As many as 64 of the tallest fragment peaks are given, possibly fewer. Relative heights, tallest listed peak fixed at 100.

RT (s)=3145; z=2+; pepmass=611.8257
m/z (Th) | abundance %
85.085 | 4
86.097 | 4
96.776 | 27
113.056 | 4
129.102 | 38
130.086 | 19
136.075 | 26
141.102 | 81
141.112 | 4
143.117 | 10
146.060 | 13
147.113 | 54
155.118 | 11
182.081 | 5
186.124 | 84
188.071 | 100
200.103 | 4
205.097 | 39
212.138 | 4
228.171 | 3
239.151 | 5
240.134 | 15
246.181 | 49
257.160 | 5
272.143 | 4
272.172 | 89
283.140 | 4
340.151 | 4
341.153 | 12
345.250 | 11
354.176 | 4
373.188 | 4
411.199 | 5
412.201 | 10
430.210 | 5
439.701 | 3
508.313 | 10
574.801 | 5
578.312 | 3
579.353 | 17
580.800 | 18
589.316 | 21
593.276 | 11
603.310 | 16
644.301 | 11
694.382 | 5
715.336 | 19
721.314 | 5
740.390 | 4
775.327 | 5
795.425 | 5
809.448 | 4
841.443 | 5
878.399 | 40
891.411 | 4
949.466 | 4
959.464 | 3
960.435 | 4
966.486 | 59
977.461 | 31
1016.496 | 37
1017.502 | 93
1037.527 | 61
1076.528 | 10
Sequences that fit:
1. [Carbamidomethyl]-KAGNTDAYVVK (60%)
2. K[Carbamidomethyl]AGNTDAYVVK (30%)
The fragments leave the site open.
Neutral mass: 1221.637 Da
Labelled peaks for the first candidate: 129.102 -> y1-H2O; 130.086 -> y1-NH3; 136.075 -> imm. Y; 147.113 -> y1; 186.124 -> b1; 228.171 -> y2-H2O; 239.151 -> b2-H2O; 240.134 -> b2-NH3; 246.181 -> y2; 257.160 -> b2; 345.250 -> y3; 411.199 -> b4-NH3; 439.701 -> b8 2+; 508.313 -> y4; 579.353 -> y5; 603.310 -> p-NH3 2+; 644.301 -> b6; 694.382 -> y6; 715.336 -> b7; 795.425 -> y7; 878.399 -> b8; 949.466 -> y9-NH3; 959.464 -> b9-H2O; 960.435 -> b9-NH3; 966.486 -> y9; 977.461 -> b9; 1037.527 -> y10; 1076.528 -> b10

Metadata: The peptides come from proteins digested with trypsin. Instrument: Q Exactive; fragmentation: HCD.